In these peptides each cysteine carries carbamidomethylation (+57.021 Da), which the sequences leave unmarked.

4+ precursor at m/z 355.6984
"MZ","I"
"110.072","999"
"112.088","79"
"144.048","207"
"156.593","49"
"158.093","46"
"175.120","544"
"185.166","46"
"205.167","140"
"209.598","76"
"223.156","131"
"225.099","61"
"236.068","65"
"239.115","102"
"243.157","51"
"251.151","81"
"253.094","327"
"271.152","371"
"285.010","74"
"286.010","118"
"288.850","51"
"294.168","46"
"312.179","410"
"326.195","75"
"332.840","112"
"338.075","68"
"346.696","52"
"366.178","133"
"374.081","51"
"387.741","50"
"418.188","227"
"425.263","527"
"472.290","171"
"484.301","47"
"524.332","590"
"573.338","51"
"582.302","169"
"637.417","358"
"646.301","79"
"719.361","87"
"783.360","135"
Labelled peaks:
m/z 175.120: y(1) +R
m/z 312.179: y(2) +H
m/z 156.593: y(2) 2+
m/z 425.263: y(3) +L
m/z 524.332: y(4) +V
m/z 637.417: y(5) +I
m/z 387.741: y(6) 2+ +H
m/z 271.152: b(2) +RN
m/z 418.188: b(3) +M(ox)
m/z 209.598: b(3) 2+
m/z 646.301: b(5) +ID
m/z 783.360: b(6) +H
m/z 158.093: y(1)-NH3
m/z 294.168: y(2)-H2O
m/z 582.302: b(5)-CH4SO
m/z 719.361: b(6)-CH4SO
m/z 243.157: a(2)
m/z 223.156: internal HI-CO
m/z 225.099: internal DH-CO
m/z 251.151: internal HI
m/z 253.094: internal DH
m/z 366.178: internal IDH
m/z 110.072: imm H
m/z 112.088: imm R-NH3
Putative peptide: RNM(ox)IDHIVLHR [99%]
Elemental formula: C60H102N22O16S | Calculated mass: 1418.7565 Da | Error: +5.6 ppm | Explained intensity: 80% | Bonds covered: 8 of 10 | Source protein: Zinc finger protein 462 (ZNF462, Q96JM2) | Protein positions: 2267-2277 | Protein's organism: Homo sapiens

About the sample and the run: The sample was sourced from Homo sapiens. Experimental condition: strain: U2OS; material: cells; method: Q Exactive HF; fraction: F4. Proteolytic enzyme: trypsin. MS2 fragmentation method: HCD.